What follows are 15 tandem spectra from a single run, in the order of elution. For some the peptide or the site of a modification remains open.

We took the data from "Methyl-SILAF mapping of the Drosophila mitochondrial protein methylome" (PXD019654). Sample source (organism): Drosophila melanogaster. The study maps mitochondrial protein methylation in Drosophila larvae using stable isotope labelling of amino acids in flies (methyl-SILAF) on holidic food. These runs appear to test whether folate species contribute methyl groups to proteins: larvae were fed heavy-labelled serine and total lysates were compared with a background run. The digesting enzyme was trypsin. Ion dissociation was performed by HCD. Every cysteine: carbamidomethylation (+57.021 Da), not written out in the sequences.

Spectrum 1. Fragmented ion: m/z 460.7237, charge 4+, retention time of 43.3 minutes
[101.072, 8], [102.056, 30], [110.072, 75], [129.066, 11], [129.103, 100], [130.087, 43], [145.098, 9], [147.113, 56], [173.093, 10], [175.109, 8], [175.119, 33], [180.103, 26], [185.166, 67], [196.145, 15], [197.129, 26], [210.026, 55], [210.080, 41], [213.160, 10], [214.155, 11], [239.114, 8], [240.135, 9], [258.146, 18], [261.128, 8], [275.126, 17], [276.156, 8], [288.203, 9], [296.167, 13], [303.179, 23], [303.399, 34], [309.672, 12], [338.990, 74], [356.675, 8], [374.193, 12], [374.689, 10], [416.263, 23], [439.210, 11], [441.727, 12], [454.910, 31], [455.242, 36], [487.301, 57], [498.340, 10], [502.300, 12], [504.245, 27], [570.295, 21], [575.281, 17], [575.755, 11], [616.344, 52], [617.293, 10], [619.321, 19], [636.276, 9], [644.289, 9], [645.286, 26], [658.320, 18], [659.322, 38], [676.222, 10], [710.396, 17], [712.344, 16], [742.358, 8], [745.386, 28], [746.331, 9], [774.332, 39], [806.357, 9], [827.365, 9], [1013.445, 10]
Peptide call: VLTTHHHWDHAGGNEK picked at isotope +1 (99%)
Mods: none | Stretches of unproven order: V1-L2, T3-H5, G12-N14
What each peak is:
  147.11 y1
  276.16 y2
  504.25 y5
  575.28 y6
  712.34 y7
  356.68 y7^2
  827.37 y8
  1013.45 y9
  575.76 y10^2
  644.29 y11^2
  213.16 b2
  129.10 y1-H2O
  130.09 y1-NH3
  258.15 y2-H2O
  659.32 b11-H2O^2
  185.17 a2
  102.06 E immonium
  110.07 H immonium

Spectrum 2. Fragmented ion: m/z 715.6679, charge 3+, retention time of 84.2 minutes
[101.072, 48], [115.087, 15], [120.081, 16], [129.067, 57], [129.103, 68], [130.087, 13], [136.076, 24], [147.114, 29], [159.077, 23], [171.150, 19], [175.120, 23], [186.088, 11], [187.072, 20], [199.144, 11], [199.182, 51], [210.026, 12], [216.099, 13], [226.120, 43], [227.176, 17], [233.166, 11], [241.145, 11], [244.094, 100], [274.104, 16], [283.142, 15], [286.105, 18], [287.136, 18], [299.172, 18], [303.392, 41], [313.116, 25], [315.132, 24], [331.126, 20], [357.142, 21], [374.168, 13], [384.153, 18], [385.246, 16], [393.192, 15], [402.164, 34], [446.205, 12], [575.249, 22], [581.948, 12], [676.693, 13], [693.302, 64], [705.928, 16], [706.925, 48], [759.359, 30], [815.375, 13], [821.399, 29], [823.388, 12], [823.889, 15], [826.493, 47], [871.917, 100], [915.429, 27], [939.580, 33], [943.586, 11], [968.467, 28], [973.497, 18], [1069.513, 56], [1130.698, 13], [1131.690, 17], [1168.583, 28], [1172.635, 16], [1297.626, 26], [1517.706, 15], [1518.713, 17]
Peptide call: GADASPQGYEVTFKGNEMSR picked at isotope +1 (99%)
Mods: none | Taxon: Drosophila melanogaster | Stretches of unproven order: G1-A2, G8-Y9, G15-E17, M18-S19
What each peak is:
  175.12 y1
  393.19 y3
  693.30 y6
  821.40 y7
  968.47 y8
  1069.51 y9
  1168.58 y10
  1297.63 y11
  1517.71 y13
  759.36 y13^2
  823.39 y14^2
  871.92 y15^2
  915.43 y16^2
  129.07 b2
  244.09 b3
  315.13 b4
  402.16 b5
  384.15 b5-H2O
  101.07 a2
  216.10 a3
  287.14 a4
  374.17 a5
  159.08 int. AS
  186.09 int. QG
  187.07 int. AD
  226.12 int. PQ
  274.10 int. DAS
  283.14 int. PQG
  446.21 int. PQGY
  575.25 int. PQGYE
  120.08 F immonium
  136.08 Y immonium
  823.89 y14^2+i
  1518.71 y13+i

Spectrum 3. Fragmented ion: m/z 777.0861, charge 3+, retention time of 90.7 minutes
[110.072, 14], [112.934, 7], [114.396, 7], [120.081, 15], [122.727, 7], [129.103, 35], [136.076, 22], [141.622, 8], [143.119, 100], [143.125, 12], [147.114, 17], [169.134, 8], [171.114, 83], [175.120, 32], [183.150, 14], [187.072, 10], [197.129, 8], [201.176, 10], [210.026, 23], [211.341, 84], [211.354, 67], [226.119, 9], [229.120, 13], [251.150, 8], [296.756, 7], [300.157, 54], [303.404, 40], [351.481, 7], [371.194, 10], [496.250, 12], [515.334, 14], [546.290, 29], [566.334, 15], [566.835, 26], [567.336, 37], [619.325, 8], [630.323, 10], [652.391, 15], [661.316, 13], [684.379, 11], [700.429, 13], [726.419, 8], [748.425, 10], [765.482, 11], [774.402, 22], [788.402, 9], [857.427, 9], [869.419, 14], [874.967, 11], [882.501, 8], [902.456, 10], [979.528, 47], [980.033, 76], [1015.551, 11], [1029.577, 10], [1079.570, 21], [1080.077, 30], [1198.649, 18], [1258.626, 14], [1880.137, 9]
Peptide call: AVEAPIHRPVPTSAQLDELER picked at isotope +1 (90%)
Mods: none | Taxon: Drosophila melanogaster | Stretches of unproven order: A1-V2, P5-V10, P11-A14, E18-E20
What each peak is:
  175.12 y1
  546.29 y4
  661.32 y5
  774.40 y6
  902.46 y7
  1258.63 y11
  979.53 y17^2
  1079.57 y19^2
  171.11 b2
  300.16 b3
  371.19 b4
  143.12 a2
  700.43 int. PIHRPV
  110.07 H immonium
  980.03 y17^2+i
  1080.08 y19^2+i

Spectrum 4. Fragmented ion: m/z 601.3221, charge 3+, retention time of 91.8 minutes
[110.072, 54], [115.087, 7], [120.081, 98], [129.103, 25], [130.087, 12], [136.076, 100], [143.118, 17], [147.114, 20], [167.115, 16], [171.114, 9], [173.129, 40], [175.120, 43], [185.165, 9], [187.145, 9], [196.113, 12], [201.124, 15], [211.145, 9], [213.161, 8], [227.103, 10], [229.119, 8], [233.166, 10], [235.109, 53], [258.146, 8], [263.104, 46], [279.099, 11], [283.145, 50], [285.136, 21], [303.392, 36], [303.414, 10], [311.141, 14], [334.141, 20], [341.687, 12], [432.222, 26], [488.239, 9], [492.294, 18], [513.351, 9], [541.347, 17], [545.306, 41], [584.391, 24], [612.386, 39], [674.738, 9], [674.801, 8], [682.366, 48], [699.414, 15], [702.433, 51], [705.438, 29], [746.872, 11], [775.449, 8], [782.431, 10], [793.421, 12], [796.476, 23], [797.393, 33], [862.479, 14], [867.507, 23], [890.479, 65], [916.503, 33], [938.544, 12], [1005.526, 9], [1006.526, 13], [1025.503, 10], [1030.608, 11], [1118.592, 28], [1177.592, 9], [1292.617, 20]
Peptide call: LRGTIAYDIDHIQER picked at isotope +2 (99%)
Mods: none | Taxon: Drosophila melanogaster | Stretches of unproven order: L1-I5, Q13-E14
What each peak is:
  175.12 y1
  432.22 y3
  545.31 y4
  682.37 y5
  341.69 y5^2
  797.39 y6
  1025.50 y8
  541.35 b5
  612.39 b6
  775.45 b7
  890.48 b8
  1118.59 b10
  513.35 a5
  584.39 a6
  862.48 a8
  110.07 H immonium
  136.08 Y immonium

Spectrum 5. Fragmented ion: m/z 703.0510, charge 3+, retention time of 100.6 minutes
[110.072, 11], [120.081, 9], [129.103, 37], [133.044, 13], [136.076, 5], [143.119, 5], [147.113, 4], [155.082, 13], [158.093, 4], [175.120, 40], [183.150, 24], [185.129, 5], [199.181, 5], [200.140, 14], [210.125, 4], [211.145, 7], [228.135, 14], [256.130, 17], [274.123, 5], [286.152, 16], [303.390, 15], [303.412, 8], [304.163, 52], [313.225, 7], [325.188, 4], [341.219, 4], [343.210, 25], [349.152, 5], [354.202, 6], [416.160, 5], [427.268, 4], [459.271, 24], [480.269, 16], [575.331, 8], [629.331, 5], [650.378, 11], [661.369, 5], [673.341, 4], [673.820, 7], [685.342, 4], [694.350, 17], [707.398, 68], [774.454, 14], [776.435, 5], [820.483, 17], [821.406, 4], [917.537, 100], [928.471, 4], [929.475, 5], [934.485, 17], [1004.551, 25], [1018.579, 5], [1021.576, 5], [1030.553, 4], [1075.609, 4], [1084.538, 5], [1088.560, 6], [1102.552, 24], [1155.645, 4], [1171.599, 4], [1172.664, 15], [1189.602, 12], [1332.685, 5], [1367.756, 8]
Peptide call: AKLNSFICPGTPIGGLHPAR picked at isotope +1 (99%)
Mods: only the fixed ones | Stretches of unproven order: A1-K2, S5-F6, G15-L16, P18-A19
What each peak is:
  175.12 y1
  343.21 y3
  480.27 y4
  650.38 y6
  707.40 y7
  354.20 y7^2
  820.48 y8
  917.54 y9
  459.27 y9^2
  1018.58 y10
  1075.61 y11
  1172.66 y12
  1332.69 y13
  200.14 b2
  313.23 b3
  427.27 b4
  661.37 b6
  774.45 b7
  934.49 b8
  1088.56 b10
  1189.60 b11
  158.09 y1-NH3
  1171.60 b11-H2O
  155.08 int. PG
  183.15 int. PI-CO
  211.15 int. PI
  228.14 int. LN
  256.13 int. PGT
  274.12 int. IC
  325.19 int. PIGG
  341.22 int. IGGL
  349.15 int. NSF
  416.16 int. CPGT
  575.33 int. PIGGLH
  110.07 H immonium
  120.08 F immonium
  133.04 C(cam) immonium

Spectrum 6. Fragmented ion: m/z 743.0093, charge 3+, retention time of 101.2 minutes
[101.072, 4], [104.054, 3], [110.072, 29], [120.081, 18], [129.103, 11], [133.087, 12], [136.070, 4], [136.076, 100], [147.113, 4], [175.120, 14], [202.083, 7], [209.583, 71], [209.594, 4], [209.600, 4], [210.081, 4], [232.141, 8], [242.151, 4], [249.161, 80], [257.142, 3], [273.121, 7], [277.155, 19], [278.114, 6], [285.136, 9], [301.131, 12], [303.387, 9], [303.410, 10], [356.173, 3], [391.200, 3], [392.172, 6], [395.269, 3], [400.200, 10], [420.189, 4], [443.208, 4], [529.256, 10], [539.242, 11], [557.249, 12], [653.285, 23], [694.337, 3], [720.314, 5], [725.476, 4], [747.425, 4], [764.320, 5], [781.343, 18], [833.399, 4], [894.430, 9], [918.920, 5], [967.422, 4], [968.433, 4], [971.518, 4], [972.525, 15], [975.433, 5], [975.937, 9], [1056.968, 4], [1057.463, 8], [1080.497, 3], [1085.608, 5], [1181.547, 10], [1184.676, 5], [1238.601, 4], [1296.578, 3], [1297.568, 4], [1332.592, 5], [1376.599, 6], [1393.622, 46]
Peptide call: LYNSAFHPDTGELQNFCGR picked at isotope +1 (99%)
Mods: only the fixed ones | Taxon: Drosophila melanogaster | Stretches of unproven order: S4-H7, G11-E12
What each peak is:
  175.12 y1
  232.14 y2
  392.17 y3
  539.24 y4
  653.29 y5
  781.34 y6
  894.43 y7
  1080.50 y9
  1181.55 y10
  1296.58 y11
  1393.62 y12
  975.43 y17^2
  1056.97 y18^2
  277.16 b2
  391.20 b3
  833.40 b7
  1332.59 b12
  764.32 y6-NH3
  1376.60 y12-NH3
  249.16 a2
  202.08 int. NS
  242.15 int. LQ
  257.14 int. FH-CO
  273.12 int. NSA
  278.11 int. YN
  285.14 int. FH
  356.17 int. AFH
  420.19 int. NSAF
  443.21 int. SAFH
  101.07 Q immonium
  110.07 H immonium
  120.08 F immonium
  136.08 Y immonium
  975.94 y17^2+i
  1057.46 y18^2+i

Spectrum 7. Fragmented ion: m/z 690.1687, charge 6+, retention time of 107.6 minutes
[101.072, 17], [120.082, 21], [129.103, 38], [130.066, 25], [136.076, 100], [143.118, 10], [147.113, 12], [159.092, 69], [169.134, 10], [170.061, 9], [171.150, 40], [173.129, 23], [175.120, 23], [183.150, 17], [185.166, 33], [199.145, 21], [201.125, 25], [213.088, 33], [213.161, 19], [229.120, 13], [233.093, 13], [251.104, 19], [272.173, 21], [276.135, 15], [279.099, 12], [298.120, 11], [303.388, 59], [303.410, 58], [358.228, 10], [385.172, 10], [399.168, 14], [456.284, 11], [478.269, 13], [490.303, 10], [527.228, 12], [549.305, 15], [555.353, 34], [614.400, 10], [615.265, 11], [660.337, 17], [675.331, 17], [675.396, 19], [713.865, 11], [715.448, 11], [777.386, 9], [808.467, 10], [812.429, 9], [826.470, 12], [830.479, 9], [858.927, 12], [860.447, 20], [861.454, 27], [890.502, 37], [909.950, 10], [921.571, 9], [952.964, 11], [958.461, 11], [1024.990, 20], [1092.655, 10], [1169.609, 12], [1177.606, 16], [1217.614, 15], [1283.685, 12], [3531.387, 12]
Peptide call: VLDKVPSSVEDLPDWQYDGSSTYQAHGENSDTTLKPR picked at isotope +1 (90%)
Mods: none | Taxon: Drosophila melanogaster | Stretches of unproven order: V1-L2, D3-K4, P6-S8, V9-D11, L12-D18, G19-S20, S21-T22, Q24-H26, G27-S30, T33-K35
What each peak is:
  175.12 y1
  272.17 y2
  614.40 y5
  715.45 y6
  358.23 y6^2
  830.48 y7
  1217.61 y11
  777.39 y14^2
  858.93 y15^2
  952.96 y17^2
  1024.99 y19^2
  213.16 b2
  456.28 b4
  555.35 b5
  826.47 b8
  1169.61 b11
  808.47 b8-H2O
  185.17 a2
  399.17 int. PDW
  527.23 int. PDWQ
  615.27 int. PSSVED
  101.07 Q immonium
  136.08 Y immonium
  159.09 W immonium

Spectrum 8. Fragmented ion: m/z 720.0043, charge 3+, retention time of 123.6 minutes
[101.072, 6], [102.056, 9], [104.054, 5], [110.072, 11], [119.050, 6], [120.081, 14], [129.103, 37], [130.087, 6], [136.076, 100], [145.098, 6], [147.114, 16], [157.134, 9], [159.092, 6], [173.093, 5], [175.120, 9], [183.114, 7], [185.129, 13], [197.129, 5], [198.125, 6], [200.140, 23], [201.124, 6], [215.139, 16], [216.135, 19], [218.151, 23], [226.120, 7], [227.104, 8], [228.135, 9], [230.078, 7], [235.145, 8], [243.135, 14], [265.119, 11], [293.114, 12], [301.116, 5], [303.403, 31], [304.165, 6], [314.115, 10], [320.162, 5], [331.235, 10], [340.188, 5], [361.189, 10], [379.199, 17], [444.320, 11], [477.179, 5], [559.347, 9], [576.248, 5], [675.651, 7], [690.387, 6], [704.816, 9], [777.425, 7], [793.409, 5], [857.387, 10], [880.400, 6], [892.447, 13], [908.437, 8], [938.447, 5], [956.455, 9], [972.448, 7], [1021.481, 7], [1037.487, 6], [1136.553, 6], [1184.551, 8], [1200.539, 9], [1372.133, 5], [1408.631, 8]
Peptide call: SKYWEYVYEDSM(+15.99)DLIAK picked at isotope +2 (85%); alternatively SKYW(+15.99)EYVYEDSMDLIAK picked at isotope +2 (15%)
Mods: oxidation on M12 | Stretches of unproven order: S1-K2, W4-Y6, S11-M12
What each peak is (best match):
  147.11 y1
  218.15 y2
  331.24 y3
  444.32 y4
  559.35 y5
  793.41 y7
  908.44 y8
  1037.49 y9
  216.14 b2
  379.20 b3
  857.39 b6
  956.46 b7
  129.10 y1-H2O
  130.09 y1-NH3
  200.14 y2-H2O
  201.12 y2-NH3
  1136.55 y10-CH4SO
  880.40 y14-H2O^2
  198.13 b2-H2O
  361.19 b3-H2O
  938.45 b7-H2O
  157.13 int. IA-CO
  185.13 int. IA
  265.12 int. EY-CO
  293.11 int. EY
  102.06 E immonium
  104.05 M immonium
  136.08 Y immonium
  159.09 W immonium

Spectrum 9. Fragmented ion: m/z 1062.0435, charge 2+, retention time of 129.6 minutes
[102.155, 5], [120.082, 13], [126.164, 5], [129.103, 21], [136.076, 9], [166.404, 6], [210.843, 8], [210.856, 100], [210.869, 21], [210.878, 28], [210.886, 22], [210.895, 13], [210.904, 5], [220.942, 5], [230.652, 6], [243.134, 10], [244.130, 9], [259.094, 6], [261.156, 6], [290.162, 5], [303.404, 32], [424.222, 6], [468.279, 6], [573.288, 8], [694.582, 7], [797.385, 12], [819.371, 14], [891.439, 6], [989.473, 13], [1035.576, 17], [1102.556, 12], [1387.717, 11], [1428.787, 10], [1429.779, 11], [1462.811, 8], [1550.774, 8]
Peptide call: SLDKEYATIIGIPEFYNK + a sodium ion in place of a proton (+21.982 Da) (site open) (40%); alternatively other (60%)
What each peak is:
  261.16 y2
  424.22 y3
  819.37 y6
  989.47 y8
  1102.56 y9
  1387.72 y12
  1550.77 y13
  573.29 b5
  129.10 y1-H2O
  244.13 y2-NH3
  120.08 F immonium
  136.08 Y immonium

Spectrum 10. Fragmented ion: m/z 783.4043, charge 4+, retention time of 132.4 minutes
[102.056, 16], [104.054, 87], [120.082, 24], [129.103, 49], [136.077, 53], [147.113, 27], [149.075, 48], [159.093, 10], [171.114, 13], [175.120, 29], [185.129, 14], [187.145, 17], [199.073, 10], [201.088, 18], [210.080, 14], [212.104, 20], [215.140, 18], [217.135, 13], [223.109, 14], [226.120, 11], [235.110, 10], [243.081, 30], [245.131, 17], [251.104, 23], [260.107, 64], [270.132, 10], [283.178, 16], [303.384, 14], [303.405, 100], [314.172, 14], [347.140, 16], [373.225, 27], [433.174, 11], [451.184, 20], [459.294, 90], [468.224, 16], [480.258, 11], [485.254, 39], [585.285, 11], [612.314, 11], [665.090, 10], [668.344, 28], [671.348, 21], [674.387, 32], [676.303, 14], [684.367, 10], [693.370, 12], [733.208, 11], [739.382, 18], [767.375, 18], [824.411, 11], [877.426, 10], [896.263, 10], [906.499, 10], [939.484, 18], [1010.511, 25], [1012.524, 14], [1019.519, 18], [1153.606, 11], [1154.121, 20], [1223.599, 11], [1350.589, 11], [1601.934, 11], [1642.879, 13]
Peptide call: MQSYAELYGAPFKPAQTLLDMAKDPSKK picked at isotope +2 (90%)
Mods: none | Taxon: Drosophila melanogaster | Stretches of unproven order: M1-Q2, Y4-K13, P14-L19, D20-D24, P25-K27
What each peak is:
  147.11 y1
  459.29 y4
  1019.52 y9
  1642.88 y15
  260.11 b2
  347.14 b3
  129.10 y1-H2O
  243.08 b2-NH3
  226.12 int. GAP
  314.17 int. AEL
  373.23 int. PFK
  451.18 int. SYAE
  102.06 E immonium
  104.05 M immonium
  120.08 F immonium
  136.08 Y immonium

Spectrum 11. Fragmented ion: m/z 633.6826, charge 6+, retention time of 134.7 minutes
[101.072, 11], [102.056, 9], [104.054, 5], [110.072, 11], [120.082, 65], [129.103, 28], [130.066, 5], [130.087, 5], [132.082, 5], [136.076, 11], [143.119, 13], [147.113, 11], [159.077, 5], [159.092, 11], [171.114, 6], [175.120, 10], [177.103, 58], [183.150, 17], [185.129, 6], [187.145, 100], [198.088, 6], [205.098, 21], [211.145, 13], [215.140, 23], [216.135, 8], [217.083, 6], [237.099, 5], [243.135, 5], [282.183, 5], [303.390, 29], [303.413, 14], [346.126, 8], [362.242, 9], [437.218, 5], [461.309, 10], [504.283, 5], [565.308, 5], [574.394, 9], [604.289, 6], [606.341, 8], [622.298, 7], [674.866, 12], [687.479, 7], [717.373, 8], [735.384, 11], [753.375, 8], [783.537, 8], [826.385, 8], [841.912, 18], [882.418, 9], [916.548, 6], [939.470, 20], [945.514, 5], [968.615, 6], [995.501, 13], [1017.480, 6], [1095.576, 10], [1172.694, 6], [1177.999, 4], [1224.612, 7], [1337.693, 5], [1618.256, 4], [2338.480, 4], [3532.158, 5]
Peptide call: GFEAGQHVIPLASGLGTWTTHAVYKEDQLLIVSKK picked at isotope +3 (90%)
Mods: none | Stretches of unproven order: G1-F2, E3-V8, P10-K25, E26-L29, S33-K34
What each peak is:
  147.11 y1
  362.24 y3
  461.31 y4
  574.39 y5
  687.48 y6
  1172.69 y10
  205.10 b2
  826.39 b8
  939.47 b9
  129.10 y1-H2O
  130.09 y1-NH3
  783.54 y7-NH3
  177.10 a2
  282.18 int. PLA
  101.07 Q immonium
  102.06 E immonium
  110.07 H immonium
  120.08 F immonium
  136.08 Y immonium
  159.09 W immonium

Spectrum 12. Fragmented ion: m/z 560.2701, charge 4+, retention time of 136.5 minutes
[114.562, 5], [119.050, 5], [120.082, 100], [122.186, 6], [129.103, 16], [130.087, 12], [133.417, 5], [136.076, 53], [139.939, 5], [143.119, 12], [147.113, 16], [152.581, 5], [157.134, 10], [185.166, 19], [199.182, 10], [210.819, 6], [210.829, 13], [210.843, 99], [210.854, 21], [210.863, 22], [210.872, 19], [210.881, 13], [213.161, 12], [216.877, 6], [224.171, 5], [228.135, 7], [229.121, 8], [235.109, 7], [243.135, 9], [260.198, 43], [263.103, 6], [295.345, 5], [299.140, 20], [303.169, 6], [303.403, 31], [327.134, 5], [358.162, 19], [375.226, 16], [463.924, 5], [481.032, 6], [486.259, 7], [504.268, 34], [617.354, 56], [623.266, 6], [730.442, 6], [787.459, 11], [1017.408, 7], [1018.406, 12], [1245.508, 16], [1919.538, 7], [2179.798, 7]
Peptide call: YYDKDTCALDFGGLIEDLK picked at isotope +2 (99%)
Mods: only the fixed ones | Stretches of unproven order: D3-A8, L9-D10, F11-G12
What each peak is:
  147.11 y1
  260.20 y2
  375.23 y3
  504.27 y4
  617.35 y5
  730.44 y6
  787.46 y7
  327.13 b2
  1017.41 b8
  1245.51 b10
  623.27 b10^2
  129.10 y1-H2O
  130.09 y1-NH3
  486.26 y4-H2O
  299.14 a2
  228.14 int. GGL
  229.12 int. LD
  235.11 int. DF-CO
  243.14 int. IE
  263.10 int. DF
  358.16 int. IED
  120.08 F immonium
  136.08 Y immonium
  1018.41 b8+i

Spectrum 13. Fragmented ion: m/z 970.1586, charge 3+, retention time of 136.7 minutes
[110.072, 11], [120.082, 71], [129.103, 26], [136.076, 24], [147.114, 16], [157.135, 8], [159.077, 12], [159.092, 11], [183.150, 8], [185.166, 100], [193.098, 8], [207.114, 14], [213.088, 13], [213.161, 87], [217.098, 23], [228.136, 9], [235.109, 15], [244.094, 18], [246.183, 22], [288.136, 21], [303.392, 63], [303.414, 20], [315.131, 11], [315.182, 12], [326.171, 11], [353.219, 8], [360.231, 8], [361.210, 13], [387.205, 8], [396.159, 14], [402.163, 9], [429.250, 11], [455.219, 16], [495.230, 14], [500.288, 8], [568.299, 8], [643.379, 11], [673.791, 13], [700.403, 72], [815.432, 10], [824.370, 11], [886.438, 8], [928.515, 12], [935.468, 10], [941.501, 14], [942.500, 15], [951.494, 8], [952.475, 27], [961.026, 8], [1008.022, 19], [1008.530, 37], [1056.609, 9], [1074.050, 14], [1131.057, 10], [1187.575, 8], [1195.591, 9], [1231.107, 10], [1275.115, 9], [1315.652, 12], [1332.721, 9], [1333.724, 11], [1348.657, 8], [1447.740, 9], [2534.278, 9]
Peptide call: LVFSAQ(+0.98)DMPDLELDFEKLDGPGKDVK picked at isotope +1 (70%); alternatively LVFSAQDMPDLELDFEKLDGPGKDVK picked at isotope +2 (20%)
Taxon: Drosophila melanogaster
What each peak is (best match):
  147.11 y1
  246.18 y2
  361.21 y3
  643.38 y6
  700.40 y7
  815.43 y8
  928.52 y9
  1056.61 y10
  1332.72 y12
  1447.74 y13
  1008.02 y18^2
  1131.06 y20^2
  1195.59 y21^2
  1231.11 y22^2
  213.16 b2
  360.23 b3
  129.10 y1-H2O
  429.25 b4-H2O
  500.29 b5-H2O
  185.17 a2
  159.08 int. SA
  207.11 int. FS-CO
  213.09 int. PD
  217.10 int. FS-H2O
  235.11 int. FS
  326.17 int. PDL
  455.22 int. PDLE
  568.30 int. PDLEL
  120.08 F immonium
  1008.53 y18^2+i
  1333.72 y12+i

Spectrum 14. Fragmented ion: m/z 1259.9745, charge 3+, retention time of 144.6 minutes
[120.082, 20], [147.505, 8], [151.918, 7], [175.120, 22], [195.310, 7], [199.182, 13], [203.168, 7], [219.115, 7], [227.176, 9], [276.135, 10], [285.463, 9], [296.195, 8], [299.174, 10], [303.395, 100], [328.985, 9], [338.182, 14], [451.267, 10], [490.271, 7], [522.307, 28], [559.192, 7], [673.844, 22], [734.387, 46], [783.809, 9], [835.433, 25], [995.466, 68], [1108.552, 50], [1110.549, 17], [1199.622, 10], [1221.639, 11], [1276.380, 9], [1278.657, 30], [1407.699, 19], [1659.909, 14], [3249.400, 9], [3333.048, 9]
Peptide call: LLANIADTSKDGLISFSEFQAFEGLLCTPDALYR picked at isotope +2 (85%); alternatively other (15%)
Mods: only the fixed ones | Stretches of unproven order: A3-G12, L13-F16, S17-F22, P29-D30
What each peak is:
  175.12 y1
  338.18 y2
  451.27 y3
  522.31 y4
  734.39 y6
  835.43 y7
  995.47 y8
  1108.55 y9
  1221.64 y10
  1278.66 y11
  1407.70 y12
  227.18 b2
  1199.62 b12
  1659.91 b16
  199.18 a2
  219.12 int. AF
  276.14 int. FQ
  299.17 int. LAN
  120.08 F immonium

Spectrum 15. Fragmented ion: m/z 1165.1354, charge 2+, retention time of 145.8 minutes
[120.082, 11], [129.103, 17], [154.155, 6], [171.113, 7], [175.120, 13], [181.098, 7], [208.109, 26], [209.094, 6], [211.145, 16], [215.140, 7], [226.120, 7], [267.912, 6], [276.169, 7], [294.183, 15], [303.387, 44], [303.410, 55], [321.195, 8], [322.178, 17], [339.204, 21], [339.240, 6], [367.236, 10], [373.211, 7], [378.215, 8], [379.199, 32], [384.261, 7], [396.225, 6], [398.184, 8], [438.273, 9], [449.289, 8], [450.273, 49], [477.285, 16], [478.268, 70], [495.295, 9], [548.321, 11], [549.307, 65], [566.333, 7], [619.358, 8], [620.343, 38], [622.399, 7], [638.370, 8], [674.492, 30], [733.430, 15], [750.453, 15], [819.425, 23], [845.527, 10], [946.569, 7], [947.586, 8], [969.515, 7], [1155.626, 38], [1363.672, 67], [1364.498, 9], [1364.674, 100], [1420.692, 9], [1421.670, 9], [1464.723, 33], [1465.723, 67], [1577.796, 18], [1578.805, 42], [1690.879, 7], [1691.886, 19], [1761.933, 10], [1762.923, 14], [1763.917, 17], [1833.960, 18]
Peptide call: QPIGVAALITPWNFPMAMITR picked at isotope +2 (85%); alternatively QPIGVAALITPWN(+0.98)FPMAMITR picked at isotope +1 (10%)
Mods: none | Taxon: Drosophila melanogaster | Stretches of unproven order: Q1-P2, P11-F14, P15-I19
What each peak is (best match):
  175.12 y1
  276.17 y2
  819.43 y7
  1363.67 y11
  1464.72 y12
  1577.80 y13
  1690.88 y14
  1761.93 y15
  226.12 b2
  339.20 b3
  396.23 b4
  495.30 b5
  566.33 b6
  750.45 b8
  208.11 b2-H2O
  209.09 b2-NH3
  321.20 b3-H2O
  322.18 b3-NH3
  378.22 b4-H2O
  379.20 b4-NH3
  477.29 b5-H2O
  478.27 b5-NH3
  548.32 b6-H2O
  549.31 b6-NH3
  619.36 b7-H2O
  620.34 b7-NH3
  733.43 b8-NH3
  845.53 b9-H2O
  946.57 b10-H2O
  1155.63 prec-NH3^2
  171.11 int. IG
  211.15 int. PI
  215.14 int. IT
  367.24 int. PIGV
  398.18 int. PWN
  438.27 int. PIGVA
  120.08 F immonium
  1364.67 y11+i
  1465.72 y12+i
  1578.81 y13+i
  1691.89 y14+i
  1762.92 y15+i
  1763.92 y15+2i